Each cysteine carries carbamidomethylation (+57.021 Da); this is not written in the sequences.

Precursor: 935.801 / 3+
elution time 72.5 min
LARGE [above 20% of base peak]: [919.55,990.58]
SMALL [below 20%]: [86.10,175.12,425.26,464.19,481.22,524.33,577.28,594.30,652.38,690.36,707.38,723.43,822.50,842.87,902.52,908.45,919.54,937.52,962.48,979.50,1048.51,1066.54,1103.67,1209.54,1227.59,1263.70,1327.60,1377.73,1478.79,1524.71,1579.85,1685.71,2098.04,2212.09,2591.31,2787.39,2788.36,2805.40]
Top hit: QSHQIISNASCTTNCLAPVAQVLHR, firm, 99%
Modifications: only the fixed ones; Monoisotopic mass: 2804.3810 Da; Cleavages seen: 19 of 24; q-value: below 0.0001; Neutral mass: 2804.381 Da
Peak identities:
y1	175.12
y3	425.26
y4	524.33
y5	652.38
y6	723.43
y7	822.50
y8	919.55
y9	990.58
y10	1103.67
y11	1263.70
y12	1377.73
y13	1478.79
y14	1579.85
y20	2212.09
b4	481.22
b5	594.30
b6	707.38
b8	908.45
b9	979.50
b10	1066.54
b12	1327.60
y8-17	902.52
b4-17	464.19
b5-17	577.28
b6-17	690.36
b9-17	962.48
b10-18	1048.51
b11-17	1209.54
b14-18	1524.71
b15-17	1685.71
b15-18^2+	842.87
prec	2805.40
immonium L/I	86.10

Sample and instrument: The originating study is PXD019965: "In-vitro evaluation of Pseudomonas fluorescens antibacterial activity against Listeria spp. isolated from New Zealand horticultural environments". Sampled organism(s): Pseudomonas fluorescens. Pseudomonas fluorescens isolates from an apple packhouse that inhibit Listeria on solid media were profiled by whole-cell lysate proteomics to compare secretion system proteins, especially the type VI secretion system, among strains. Four strains were analysed. Cultures grown 24 h in BHI broth, pelleted; whole-cell lysates urea-denatured, cysteines alkylated with iodoacetamide, trypsin digested; nanoLC-MS/MS on TripleTOF 6600 with information-dependent acquisition, ProteinPilot search against UniProt P. fluorescens. Conditions of this sample: material: cells; medium: BHI broth; time: 24 h growth; extract: whole-cell lysate, tryptic digest. Digested with trypsin. Mass spectrometer used: TripleTOF 6600.